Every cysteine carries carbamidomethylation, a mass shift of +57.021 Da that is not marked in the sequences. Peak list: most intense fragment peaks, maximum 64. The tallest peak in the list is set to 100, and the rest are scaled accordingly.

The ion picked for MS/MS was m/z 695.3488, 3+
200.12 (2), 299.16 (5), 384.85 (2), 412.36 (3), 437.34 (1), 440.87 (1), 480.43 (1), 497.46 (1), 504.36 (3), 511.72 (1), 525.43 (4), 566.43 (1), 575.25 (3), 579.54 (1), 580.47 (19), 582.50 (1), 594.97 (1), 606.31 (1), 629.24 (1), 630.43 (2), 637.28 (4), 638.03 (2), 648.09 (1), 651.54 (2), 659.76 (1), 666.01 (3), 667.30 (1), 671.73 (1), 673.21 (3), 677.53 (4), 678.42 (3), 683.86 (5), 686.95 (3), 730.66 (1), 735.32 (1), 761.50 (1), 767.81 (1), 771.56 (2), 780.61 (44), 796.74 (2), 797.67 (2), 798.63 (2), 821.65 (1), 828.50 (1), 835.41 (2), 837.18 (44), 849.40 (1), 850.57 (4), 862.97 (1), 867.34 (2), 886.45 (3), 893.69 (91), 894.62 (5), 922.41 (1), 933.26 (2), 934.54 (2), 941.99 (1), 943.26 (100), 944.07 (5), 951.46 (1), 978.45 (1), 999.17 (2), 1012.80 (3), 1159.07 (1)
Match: AQVILPYHLAQDEYEER[+10.0083]
Conf.: 99%
Chemical formula: C87[13C]6H140N20[15N]4O30
Calculated mass: 2083.0250 Da
Mass error: -0.2 ppm
Explained intensity: 69%
Bond coverage: 5 of 16
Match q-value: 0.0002
Source protein: Adenylosuccinate synthetase (purA, P65884)
Location: 102-118
Organism: Staphylococcus aureus
Labelled peaks:
943.26	y15++
893.69	y14++
837.18	y13++
780.61	y12++
299.16	b3
850.57	y6
412.36	b4

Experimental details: Taxonomy: Staphylococcus aureus subsp. aureus str. Newman. The proteins were cleaved with trypsin. The method of fragmentation was CID. Expect fragment mass errors of up to 0.5 m/z.